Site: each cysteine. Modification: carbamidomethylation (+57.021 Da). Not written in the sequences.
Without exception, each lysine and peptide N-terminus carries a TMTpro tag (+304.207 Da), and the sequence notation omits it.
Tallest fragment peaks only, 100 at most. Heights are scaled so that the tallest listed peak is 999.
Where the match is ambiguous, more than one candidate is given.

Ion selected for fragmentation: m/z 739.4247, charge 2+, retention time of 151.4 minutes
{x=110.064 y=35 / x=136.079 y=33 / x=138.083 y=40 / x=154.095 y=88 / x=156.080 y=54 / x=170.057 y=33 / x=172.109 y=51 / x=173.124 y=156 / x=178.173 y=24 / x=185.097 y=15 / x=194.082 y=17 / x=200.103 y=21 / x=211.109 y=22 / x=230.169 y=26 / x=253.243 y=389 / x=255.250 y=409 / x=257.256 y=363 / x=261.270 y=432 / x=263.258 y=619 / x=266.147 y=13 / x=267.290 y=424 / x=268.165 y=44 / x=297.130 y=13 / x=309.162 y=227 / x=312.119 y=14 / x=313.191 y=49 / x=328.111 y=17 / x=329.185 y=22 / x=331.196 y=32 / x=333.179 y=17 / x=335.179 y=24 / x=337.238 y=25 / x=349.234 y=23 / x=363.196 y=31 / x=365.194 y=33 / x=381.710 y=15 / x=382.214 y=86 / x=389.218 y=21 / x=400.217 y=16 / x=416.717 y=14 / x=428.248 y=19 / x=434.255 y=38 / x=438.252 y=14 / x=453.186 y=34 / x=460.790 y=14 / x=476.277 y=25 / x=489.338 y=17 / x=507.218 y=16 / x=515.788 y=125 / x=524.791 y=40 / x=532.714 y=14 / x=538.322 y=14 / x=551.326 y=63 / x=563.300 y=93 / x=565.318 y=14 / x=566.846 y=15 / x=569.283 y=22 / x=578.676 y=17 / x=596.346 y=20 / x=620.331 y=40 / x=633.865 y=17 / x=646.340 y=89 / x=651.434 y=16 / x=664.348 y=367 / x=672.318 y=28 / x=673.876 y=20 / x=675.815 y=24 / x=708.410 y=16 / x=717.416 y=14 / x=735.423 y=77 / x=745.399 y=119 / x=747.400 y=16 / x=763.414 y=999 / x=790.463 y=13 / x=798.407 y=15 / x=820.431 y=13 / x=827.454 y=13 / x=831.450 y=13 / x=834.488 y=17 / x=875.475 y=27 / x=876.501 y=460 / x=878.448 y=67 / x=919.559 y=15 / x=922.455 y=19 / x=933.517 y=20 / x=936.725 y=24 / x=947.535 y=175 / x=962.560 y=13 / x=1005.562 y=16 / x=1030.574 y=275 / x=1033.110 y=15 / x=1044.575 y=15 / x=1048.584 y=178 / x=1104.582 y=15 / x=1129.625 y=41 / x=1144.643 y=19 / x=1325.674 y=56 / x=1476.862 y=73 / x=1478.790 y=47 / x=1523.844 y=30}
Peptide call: EETVLATVQAL - confident
Modified residues: only the fixed ones | Elemental formula: C59[13C]7H113N13[15N]2O22 | Calculated monoisotopic mass: 1476.8360 Da | Mass error: -0.8 ppm | Share of listed intensity explained: 37% | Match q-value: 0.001 | Peptide ends: one end was not made by the enzyme | Stretches of unproven order: Q9-L11
Annotation:
| m/z | ion |
|---|---|
| 331.20 | y3+ |
| 400.22 | internal-ATVQ |
| 434.26 | b1+ |
| 563.30 | b2+ |
| 646.34 | b3-H2O+ |
| 664.35 | b3+ |
| 735.42 | a4+ |
| 745.40 | b4-H2O+ |
| 763.41 | b4+ |
| 876.50 | b5+ |
| 947.54 | b6+ |
| 1030.57 | b7-H2O+ |
| 1044.58 | y10+ |
| 1048.58 | b7+ |
| 1129.63 | b8-H2O+ |

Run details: The biological source of the sample is Cricetulus griseus. Recorded for this sample: run type: fraction series; strain: CHO-K1 GS; material: cells; extract: tryptic peptides, high pH reversed-phase fraction; fraction: fraction 2. Digestion of the proteins employed trypsin. Spectrometer: timsTOF Pro.